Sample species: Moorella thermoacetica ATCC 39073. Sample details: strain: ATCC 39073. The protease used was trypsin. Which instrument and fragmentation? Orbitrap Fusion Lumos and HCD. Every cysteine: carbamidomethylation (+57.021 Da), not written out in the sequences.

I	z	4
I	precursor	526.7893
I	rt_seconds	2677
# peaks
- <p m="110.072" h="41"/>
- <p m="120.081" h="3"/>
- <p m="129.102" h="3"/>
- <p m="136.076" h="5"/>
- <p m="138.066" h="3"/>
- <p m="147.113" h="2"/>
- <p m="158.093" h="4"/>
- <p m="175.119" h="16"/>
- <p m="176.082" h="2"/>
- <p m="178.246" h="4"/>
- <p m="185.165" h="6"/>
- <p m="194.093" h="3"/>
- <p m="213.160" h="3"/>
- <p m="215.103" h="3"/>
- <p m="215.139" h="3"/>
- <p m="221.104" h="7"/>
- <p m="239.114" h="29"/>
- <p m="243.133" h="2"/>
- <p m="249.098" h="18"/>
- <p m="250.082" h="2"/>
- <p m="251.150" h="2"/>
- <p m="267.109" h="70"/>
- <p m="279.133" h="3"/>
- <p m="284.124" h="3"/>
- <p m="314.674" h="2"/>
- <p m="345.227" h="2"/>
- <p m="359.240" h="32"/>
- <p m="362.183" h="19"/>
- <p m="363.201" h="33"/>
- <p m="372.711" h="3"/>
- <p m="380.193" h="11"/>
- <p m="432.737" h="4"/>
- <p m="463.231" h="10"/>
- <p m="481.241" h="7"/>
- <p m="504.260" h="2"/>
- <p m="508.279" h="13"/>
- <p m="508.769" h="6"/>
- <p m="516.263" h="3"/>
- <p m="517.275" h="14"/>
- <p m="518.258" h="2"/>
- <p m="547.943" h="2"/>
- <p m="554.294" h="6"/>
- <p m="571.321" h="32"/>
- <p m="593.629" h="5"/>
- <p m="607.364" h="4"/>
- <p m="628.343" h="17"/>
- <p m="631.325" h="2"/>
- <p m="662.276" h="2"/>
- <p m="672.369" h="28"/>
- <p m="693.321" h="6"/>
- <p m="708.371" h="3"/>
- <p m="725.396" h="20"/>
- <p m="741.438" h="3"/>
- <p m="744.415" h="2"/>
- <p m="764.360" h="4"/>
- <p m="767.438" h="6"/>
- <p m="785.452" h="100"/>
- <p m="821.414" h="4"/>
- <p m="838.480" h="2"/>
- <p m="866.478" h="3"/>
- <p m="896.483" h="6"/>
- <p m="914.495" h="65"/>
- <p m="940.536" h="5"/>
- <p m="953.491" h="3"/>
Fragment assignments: [(175.119, "y1"), (345.227, "y3"), (744.415, "y6"), (372.711, "y6^2"), (940.536, "y8"), (821.414, "y14^2"), (547.943, "y14^3"), (593.629, "y15^3"), (213.160, "b2"), (631.325, "b11^2"), (158.093, "y1-17"), (185.165, "a2"), (110.072, "imm(H)"), (136.076, "imm(Y)")]
Interpretation: VLIHAYSDHQPVHVYLGR
Certainty: 85%
Mods: none; Share of listed intensity explained: 14%; Precursor neutral mass: 2103.128 Da; Order not shown by the fragments: V1-L2, A5-Q10, H13-Y15, L16-G17